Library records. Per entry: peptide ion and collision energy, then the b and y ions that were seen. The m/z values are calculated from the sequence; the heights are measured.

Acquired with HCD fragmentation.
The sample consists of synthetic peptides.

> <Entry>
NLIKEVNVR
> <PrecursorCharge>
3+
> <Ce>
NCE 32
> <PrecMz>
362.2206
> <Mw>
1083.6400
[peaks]
137.60  5 <y2 2+>
175.12  495 <y1>
194.62  5 <y3 2+>
228.13  68 <b2>
274.19  506 <y2>
341.22  21 <b3>
372.72  422 <y6 2+>
388.23  585 <y3>
429.26  53 <y7 2+>
487.30  472 <y4>
616.34  999 <y5>
744.44  283 <y6>

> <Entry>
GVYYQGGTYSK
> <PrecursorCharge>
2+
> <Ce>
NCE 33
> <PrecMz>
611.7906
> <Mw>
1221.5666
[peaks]
147.11  147 <y1>
157.10  154 <b2>
234.14  351 <y2>
320.16  330 <b3>
397.21  266 <y3>
452.21  29 <y8 2+>
483.22  28 <b4>
498.26  118 <y4>
555.28  173 <y5>
612.30  999 <y6>
740.36  465 <y7>
903.42  724 <y8>
1066.48  330 <y9>

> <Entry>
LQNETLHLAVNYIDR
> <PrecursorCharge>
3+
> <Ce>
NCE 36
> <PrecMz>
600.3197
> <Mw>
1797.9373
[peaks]
175.12  400 <y1>
242.15  254 <b2>
290.15  86 <y2>
356.19  24 <b3>
403.23  102 <y3>
418.72  37 <b7 2+>
550.80  293 <y9 2+>
566.29  106 <y4>
586.28  16 <b5>
607.34  14 <y10 2+>
657.86  45 <y11 2+>
680.34  326 <y5>
699.37  20 <b6>
722.38  31 <y12 2+>
779.40  505 <y6>
836.43  33 <b7>
843.43  17 <y14 2+>
850.44  999 <y7>
963.53  706 <y8>
1020.55  13 <b9>
1100.58  448 <y9>
1213.67  101 <y10>
1314.72  38 <y11>

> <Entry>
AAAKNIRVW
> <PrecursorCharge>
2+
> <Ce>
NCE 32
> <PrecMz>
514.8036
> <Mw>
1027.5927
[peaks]
143.08  271 <b2>
205.10  159 <y1>
214.12  47 <b3>
304.17  31 <y2>
342.21  21 <b4>
363.22  128 <b7 2+>
408.25  240 <y6 2+>
412.76  28 <b8 2+>
443.77  322 <y7 2+>
456.26  54 <b5>
460.27  108 <y3>
479.29  228 <y8 2+>
573.35  219 <y4>
687.39  999 <y5>
725.44  38 <b7>
815.49  322 <y6>
824.51  15 <b8>
886.53  367 <y7>
957.56  50 <y8>

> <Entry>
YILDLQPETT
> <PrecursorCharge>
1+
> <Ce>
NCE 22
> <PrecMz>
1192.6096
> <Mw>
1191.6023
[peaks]
221.11  3 <y2>
277.15  26 <b2>
350.16  2 <y3>
390.24  27 <b3>
447.21  227 <y4>
505.27  112 <b4>
575.27  160 <y5>
618.35  160 <b5>
688.35  28 <y6>
746.41  999 <b6>
803.38  26 <y7>
843.46  20 <b7>
916.46  46 <y8>
972.50  58 <b8>
1029.55  3 <y9>
1073.55  120 <b9>

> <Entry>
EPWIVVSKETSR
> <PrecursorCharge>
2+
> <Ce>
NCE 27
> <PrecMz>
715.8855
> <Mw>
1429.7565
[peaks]
175.12  9 <y1>
227.10  12 <b2>
262.15  5 <y2>
363.20  19 <y3>
413.18  38 <b3>
453.26  21 <y8 2+>
492.24  28 <y4>
509.80  23 <y9 2+>
526.27  31 <b4>
602.84  103 <y10 2+>
620.34  33 <y5>
625.33  26 <b5>
651.36  93 <y11 2+>
707.37  999 <y6>
724.40  17 <b6>
806.44  169 <y7>
905.51  192 <y8>
1018.59  56 <y9>
1204.67  35 <y10>

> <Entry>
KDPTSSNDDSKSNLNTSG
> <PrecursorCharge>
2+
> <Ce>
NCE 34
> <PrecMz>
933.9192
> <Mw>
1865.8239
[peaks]
163.07  115 <y2>
244.13  999 <b2>
264.12  146 <y3>
341.18  94 <b3>
378.16  199 <y4>
442.23  340 <b4>
491.25  63 <y5>
529.26  241 <b5>
616.29  138 <b6>
688.80  135 <b13 2+>
713.31  91 <y14 2+>
730.34  154 <b7>
745.34  295 <b14 2+>
802.36  262 <b15 2+>
812.36  733 <y16 2+>
820.42  127 <y8>
845.36  328 <b8>
852.89  176 <b16 2+>
896.40  83 <b17 2+>
907.45  289 <y9>
960.39  361 <b9>
1022.47  121 <y10>
1047.42  231 <b10>
1137.50  96 <y11>
1175.52  195 <b11>
1338.58  141 <y13>
1425.61  79 <y14>

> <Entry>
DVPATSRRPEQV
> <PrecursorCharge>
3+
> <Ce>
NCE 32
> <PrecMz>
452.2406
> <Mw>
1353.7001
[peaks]
118.09  18 <y1>
215.10  52 <b2>
246.14  14 <y2>
472.24  20 <y4>
486.76  82 <y8 2+>
522.28  304 <y9 2+>
570.81  999 <y10 2+>
628.34  12 <y5>

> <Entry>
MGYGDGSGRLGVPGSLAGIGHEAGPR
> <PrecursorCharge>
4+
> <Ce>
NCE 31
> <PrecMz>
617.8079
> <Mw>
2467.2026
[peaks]
175.12  186 <y1>
189.07  287 <b2>
329.19  80 <y3>
333.67  160 <y6 2+>
352.13  121 <b3>
362.18  120 <y7 2+>
400.23  230 <y4>
409.15  41 <b4>
418.72  55 <y8 2+>
440.23  214 <y14 3+>
447.23  207 <y9 2+>
482.75  170 <y10 2+>
529.27  141 <y5>
539.29  100 <y11 2+>
582.81  72 <y12 2+>
611.32  65 <y13 2+>
649.02  287 <y21 3+>
652.81  255 <b14 2+>
659.85  542 <y14 2+>
666.33  187 <y6>
687.36  335 <y22 3+>
706.37  999 <y23 3+>
723.35  585 <y7>
737.89  59 <y16 2+>
760.72  372 <y24 3+>
779.73  615 <y25 3+>
836.44  142 <y8>
893.46  299 <y9>
964.50  220 <y10>
1059.05  102 <y23 2+>

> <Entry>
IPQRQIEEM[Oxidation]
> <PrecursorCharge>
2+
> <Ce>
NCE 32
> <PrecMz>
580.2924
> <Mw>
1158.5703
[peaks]
166.05  379 <y1>
211.14  39 <b2>
295.10  105 <y2>
312.18  26 <b5 2+>
339.20  7 <b3>
368.73  6 <b6 2+>
424.14  32 <y3>
433.25  34 <b7 2+>
495.30  35 <b4>
497.77  36 <b8 2+>
523.75  999 <y8 2+>
537.22  12 <y4>
623.36  168 <b5>
665.28  5 <y5>
736.45  134 <b6>
821.38  84 <y6>
865.49  237 <b7>
949.44  151 <y7>
994.53  151 <b8>
1046.49  244 <y8>

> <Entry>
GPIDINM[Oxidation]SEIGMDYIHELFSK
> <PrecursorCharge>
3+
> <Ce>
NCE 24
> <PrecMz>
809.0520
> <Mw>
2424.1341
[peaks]
147.11  50 <y1>
155.08  515 <b2>
234.14  98 <y2>
268.17  226 <b3>
380.70  78 <y6 2+>
381.21  89 <y3>
383.19  295 <b4>
437.25  37 <y7 2+>
494.30  75 <y4>
496.28  240 <b5>
518.78  91 <y8 2+>
576.29  65 <y9 2+>
610.32  40 <b6>
623.34  90 <y5>
641.81  48 <y10 2+>
670.32  221 <y11 2+>
726.86  127 <y12 2+>
757.35  43 <b7>
760.40  216 <y6>
791.38  46 <y13 2+>
834.90  214 <y14 2+>
873.48  88 <y7>
901.91  23 <b16 2+>
908.42  210 <y15 2+>
965.44  777 <y16 2+>
966.43  441 <b17 2+>
973.43  105 <b9>
1021.98  324 <y17 2+>
1022.97  175 <b18 2+>
1036.55  81 <y8>
1079.50  999 <y18 2+>
1086.51  43 <b10>
1096.51  22 <b19 2+>
1136.04  284 <y19 2+>
1140.02  19 <b20 2+>
1143.54  50 <b11>
1151.57  91 <y9>
1282.61  41 <y10>
1339.64  187 <y11>
1389.60  54 <b13>
1452.72  62 <y12>
1552.67  28 <b14>
1665.75  14 <b15>
1668.79  29 <y14>

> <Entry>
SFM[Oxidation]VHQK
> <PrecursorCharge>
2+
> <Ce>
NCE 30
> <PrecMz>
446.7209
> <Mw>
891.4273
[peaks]
147.11  436 <y1>
235.11  401 <b2>
275.17  296 <y2>
329.67  160 <y5 2+>
382.14  195 <b3>
403.20  389 <y6 2+>
412.23  518 <y3>
511.30  437 <y4>
618.27  67 <b5>
658.33  999 <y5>
805.40  59 <y6>

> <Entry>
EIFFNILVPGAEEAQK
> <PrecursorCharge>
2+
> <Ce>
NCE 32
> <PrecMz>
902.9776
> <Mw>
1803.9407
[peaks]
147.11  9 <y1>
243.13  131 <b2>
275.17  11 <y2>
346.21  42 <y3>
390.20  90 <b3>
415.21  5 <y8 2+>
475.25  52 <y4>
537.27  17 <b4>
604.29  34 <y5>
651.31  57 <b5>
675.33  17 <y6>
732.35  36 <y7>
764.40  77 <b6>
829.41  999 <y8>
877.48  19 <b7>
928.47  190 <y9>
976.55  11 <b8>
1041.56  207 <y10>
1154.64  50 <y11>
1268.68  54 <y12>
1415.75  21 <y13>
1562.82  6 <y14>